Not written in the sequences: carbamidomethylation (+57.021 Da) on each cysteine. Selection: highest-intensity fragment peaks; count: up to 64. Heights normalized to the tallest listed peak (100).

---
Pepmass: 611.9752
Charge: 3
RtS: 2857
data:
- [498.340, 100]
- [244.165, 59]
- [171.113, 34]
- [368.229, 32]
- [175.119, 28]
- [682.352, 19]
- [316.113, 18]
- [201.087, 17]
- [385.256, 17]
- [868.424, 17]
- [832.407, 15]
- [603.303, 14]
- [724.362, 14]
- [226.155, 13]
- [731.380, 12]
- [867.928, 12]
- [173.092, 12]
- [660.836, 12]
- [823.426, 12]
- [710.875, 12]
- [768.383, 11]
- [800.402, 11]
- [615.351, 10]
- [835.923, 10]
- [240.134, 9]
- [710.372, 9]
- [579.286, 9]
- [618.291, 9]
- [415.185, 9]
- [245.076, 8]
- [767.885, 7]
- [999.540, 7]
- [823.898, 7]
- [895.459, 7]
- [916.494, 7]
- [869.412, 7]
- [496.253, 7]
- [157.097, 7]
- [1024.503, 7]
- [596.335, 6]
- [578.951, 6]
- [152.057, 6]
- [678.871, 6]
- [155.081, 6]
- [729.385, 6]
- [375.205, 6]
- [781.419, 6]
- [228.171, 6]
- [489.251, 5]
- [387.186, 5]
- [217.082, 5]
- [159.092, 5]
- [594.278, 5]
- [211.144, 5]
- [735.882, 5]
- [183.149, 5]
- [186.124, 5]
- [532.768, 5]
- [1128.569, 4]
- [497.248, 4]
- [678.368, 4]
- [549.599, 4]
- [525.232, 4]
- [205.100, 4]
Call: VAEDVKEM(+15.99)GKIENMPK [almost certain]
Mods: oxidation on M8
Chemical formula: C77H132N20O27S2
Calculated monoisotopic mass: 1832.9012 Da
Mass error: +1.4 ppm
Matched intensity: 44%
Bonds covered: 11 of 15
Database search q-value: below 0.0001
Protein: Translation initiation factor IF-3 (infC, Q5LQ58)
Species: Ruegeria pomeroyi
Peak assignments:
171.113	b2
226.155	y2-H2O
244.165	y2
316.113	int AED
375.205	y3
387.186	a4
415.185	b4
489.251	y4
578.951	y15+++
579.286	y15+++ isotope
618.291	y5
660.836	y11++
678.368	y12-CH4SO++
678.871	y12-CH4SO++ isotope
710.372	y12++
710.875	y12++ isotope
731.380	y6
735.882	y13-CH4SO++
767.885	y13++
768.383	y13++ isotope
800.402	y14-CH4SO++
823.898	y14-NH3++
832.407	y14++
835.923	y15-CH4SO++
867.928	y15++
868.424	y15++ isotope
916.494	y8
1128.569	y10-CH4SO

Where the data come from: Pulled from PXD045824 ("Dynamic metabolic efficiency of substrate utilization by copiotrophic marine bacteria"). Species listed for the study: Alteromonas macleodii and Ruegeria pomeroyi DSS-3. Recorded for this sample: strain: DSS-3; material: cells; medium: glucose + acetate. Protein digestion was performed with trypsin. MS/MS acquired on Orbitrap Fusion.